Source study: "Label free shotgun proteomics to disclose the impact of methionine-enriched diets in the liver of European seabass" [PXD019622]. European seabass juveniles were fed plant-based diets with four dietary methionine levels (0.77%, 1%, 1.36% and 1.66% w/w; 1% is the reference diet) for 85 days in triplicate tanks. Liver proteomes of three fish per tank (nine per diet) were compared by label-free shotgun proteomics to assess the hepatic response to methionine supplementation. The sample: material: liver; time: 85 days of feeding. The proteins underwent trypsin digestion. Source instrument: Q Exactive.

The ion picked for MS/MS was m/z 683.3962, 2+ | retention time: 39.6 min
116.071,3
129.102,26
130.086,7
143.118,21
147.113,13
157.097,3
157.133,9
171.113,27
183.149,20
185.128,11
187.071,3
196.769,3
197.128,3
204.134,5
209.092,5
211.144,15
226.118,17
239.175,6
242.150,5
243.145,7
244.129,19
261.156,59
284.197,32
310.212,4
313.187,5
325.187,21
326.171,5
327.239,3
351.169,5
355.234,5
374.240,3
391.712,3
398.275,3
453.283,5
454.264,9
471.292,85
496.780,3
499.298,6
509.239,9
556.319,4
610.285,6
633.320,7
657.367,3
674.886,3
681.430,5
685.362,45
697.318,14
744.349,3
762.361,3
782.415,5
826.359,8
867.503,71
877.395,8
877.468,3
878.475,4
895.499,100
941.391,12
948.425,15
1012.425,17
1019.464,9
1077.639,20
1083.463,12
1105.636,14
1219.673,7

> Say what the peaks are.
147.113: y(1) +K; 261.156: y(2) +N; 374.240: y(3) +I; 471.292: y(4) +P; 681.430: y(6) +PI; 499.298: b(4); 556.319: b(5) +G; 685.362: b(6) +E; 782.415: b(7) +P; 391.712: b(7)²⁺; 895.499: b(8) +I; 496.780: b(9)²⁺ +P; 1105.636: b(10) +I; 1219.673: b(11) +N; 129.102: y(1)-H2O; 130.086: y(1)-NH3; 243.145: y(2)-H2O; 244.129: y(2)-NH3; 453.283: y(4)-H2O; 454.264: y(4)-NH3; 878.475: b(8)-NH3; 657.367: a(6); 867.503: a(8); 1077.639: a(10); 674.886: prec-NH3²⁺; 183.149: internal-PI-CO; 187.071: internal-GE; 211.144: internal-PI; 242.150: internal-QL; 325.187: internal-PIN

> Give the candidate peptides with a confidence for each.
RTQLGEPIPINK
Certainty: 99%
Another precursor seems to contribute: GILAADESTGTM[+15.9949]GK (2+), giving 171.113: b(2); 204.134: y(2); 284.197: b(3); 351.169: y(3); 355.234: b(4); 509.239: y(5); 610.285: y(6); 697.318: y(7); 826.359: y(8); 941.391: y(9); 1012.425: y(10); 1083.463: y(11)